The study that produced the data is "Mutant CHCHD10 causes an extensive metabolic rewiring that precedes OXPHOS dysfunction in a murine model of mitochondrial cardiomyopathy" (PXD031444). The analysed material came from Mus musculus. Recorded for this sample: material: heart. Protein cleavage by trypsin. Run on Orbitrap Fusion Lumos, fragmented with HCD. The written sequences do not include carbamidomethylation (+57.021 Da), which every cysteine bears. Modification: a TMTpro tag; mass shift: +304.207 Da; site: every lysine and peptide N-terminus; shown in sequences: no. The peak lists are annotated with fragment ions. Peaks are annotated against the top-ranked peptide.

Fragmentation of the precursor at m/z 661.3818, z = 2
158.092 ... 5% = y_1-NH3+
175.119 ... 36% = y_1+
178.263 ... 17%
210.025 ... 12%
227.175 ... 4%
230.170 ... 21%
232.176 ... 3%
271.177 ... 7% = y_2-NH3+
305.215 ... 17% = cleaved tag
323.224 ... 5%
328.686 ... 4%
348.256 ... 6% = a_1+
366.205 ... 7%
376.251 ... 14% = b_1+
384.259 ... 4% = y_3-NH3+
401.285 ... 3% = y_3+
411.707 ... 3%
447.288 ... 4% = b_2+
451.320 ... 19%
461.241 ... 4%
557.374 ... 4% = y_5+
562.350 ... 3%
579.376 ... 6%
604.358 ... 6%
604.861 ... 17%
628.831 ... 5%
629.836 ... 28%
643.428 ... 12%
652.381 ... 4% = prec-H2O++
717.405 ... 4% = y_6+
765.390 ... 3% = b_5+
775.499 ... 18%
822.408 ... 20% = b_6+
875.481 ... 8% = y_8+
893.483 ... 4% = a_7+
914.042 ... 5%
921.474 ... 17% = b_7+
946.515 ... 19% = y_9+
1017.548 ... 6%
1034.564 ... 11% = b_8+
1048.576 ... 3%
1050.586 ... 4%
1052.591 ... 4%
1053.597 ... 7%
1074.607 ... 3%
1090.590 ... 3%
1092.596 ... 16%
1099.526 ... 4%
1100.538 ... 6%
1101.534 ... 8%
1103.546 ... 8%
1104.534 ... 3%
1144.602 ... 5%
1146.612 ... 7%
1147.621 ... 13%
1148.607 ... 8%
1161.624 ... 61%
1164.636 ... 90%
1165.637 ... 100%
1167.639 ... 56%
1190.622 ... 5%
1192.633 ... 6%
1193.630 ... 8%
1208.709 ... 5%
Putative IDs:
#1 AAGTCGVLLR (99%)
PTMs: only the fixed ones
Elemental formula: C50[13C]7H101N15[15N]2O16S
Intensity explained: 23%
From protein: Large ribosomal subunit protein uL2m (Mrpl2, Q9D773)
Position in protein: 210-219
Precursor neutral mass: 1320.749 Da
Order taken from the database: G3-T4